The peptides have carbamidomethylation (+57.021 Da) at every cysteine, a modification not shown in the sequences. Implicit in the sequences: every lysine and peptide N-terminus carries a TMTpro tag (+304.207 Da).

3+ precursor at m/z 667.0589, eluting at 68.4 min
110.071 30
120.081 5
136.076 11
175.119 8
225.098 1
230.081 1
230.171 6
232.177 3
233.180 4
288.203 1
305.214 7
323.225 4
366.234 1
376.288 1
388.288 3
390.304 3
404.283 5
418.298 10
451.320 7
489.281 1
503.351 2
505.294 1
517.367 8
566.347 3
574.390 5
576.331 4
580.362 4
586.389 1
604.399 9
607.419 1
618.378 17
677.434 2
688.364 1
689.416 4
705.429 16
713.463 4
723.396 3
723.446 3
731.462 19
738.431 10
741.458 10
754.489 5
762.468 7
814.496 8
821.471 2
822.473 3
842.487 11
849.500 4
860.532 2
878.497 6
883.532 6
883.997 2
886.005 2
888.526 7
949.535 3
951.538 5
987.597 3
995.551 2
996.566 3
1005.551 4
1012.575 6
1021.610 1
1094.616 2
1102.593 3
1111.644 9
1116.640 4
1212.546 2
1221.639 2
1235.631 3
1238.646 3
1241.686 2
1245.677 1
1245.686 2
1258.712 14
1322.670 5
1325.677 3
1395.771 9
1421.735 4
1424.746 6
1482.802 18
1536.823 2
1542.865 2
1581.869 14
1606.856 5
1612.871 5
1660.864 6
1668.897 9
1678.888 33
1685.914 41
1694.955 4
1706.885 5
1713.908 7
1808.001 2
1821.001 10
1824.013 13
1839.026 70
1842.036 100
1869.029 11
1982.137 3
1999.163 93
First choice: LVSHFVEEFKR, probability 99%
Modifications: only the fixed ones
Molecular formula: C81[13C]14H149N19[15N]4O23
Mass error: +0.0 ppm
Matched intensity: 34%
Cleavages seen: 10 of 10
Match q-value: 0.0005
Measured neutral mass: 1998.155 Da
Order not shown by the fragments: none
Fragment matches:
  110.071 immonium H
  120.081 immonium F
  175.119 y1+
  305.214 intact tag
  390.304 a1+
  418.298 b1+
  517.367 b2+
  586.389 b3-H2O+
  604.399 b3+
  607.419 y2+
  713.463 a4+
  723.446 b4-H2O+
  741.458 b4+
  754.489 y3+
  860.532 a5+
  883.532 y4+
  888.526 b5+
  987.597 b6+
  995.551 y5-NH3+
  1012.575 y5+
  1094.616 y6-NH3+
  1111.644 y6+
  1116.640 b7+
  1241.686 y7-NH3+
  1245.677 b8+
  1258.712 y7+
  1395.771 y8+
  1482.802 y9+
  1581.869 y10+
  1999.163 prec+
Looks chimeric with: VVDLM[Oxidation]AYM[Oxidation]ASKE, charge 3, m/z 666.36; its peaks: b2+ 503.351, y2+ 580.362, b3+ 618.378, b4+ 731.462, y4+ 738.431, b5+ 878.497, b6+ 949.535

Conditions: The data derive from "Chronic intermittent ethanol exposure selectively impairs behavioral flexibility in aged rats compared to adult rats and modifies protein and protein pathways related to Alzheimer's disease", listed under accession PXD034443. The sample comes from Rattus norvegicus. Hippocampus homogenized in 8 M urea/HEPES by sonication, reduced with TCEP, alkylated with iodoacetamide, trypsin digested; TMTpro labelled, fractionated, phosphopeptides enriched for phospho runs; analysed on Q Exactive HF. Sample conditions: material: hippocampus; time: aged (70 weeks old at start); tmt mix: ethanol gavage and water gavage rats; fraction: 5. Peptides were produced with trypsin as the protease. The experiment used Q Exactive HF as its mass spectrometer.